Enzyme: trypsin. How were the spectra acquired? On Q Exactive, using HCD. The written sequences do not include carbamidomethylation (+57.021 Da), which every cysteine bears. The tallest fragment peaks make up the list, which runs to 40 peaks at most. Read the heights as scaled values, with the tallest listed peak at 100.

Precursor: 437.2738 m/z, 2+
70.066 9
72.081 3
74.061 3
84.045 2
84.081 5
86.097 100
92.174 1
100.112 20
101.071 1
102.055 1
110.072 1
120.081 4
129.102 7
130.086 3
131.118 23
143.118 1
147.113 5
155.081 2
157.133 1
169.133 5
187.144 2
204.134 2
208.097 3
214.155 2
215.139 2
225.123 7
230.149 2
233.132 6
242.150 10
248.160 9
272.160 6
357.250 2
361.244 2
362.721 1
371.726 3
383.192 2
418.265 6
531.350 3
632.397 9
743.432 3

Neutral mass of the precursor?
Subtract 1.00728 from the m/z and multiply the result by 2: 872.533 Da.

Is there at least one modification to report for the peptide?
None to report.

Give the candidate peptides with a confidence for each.
LQTLGLTK (very high)

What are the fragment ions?
147.11  y1
248.16  y2
361.24  y3
418.27  y4
531.35  y5
632.40  y6
242.15  b2
129.10  y1-18
130.09  y1-17
230.15  y2-18
743.43  y7-17
371.73  y7-18^2
225.12  b2-17
214.16  a2
187.14  int. TL-28
215.14  int. TL
272.16  int. TLG
74.06  imm(T)
84.05  imm(Q-17)
84.08  imm(K-17)
86.10  imm(L/I)
101.07  imm(Q)

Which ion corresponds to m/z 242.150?
Ion b2 is the peak at m/z 242.150: the first 2 residues (LQ), charge 1+.

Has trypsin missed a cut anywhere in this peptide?
There are none.

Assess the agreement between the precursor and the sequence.
By calculation the m/z is 437.2738, which means an error of -0.1 ppm.

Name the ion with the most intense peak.
m/z 86.097 is assigned as imm(L/I), that is, the immonium ion of leucine or isoleucine.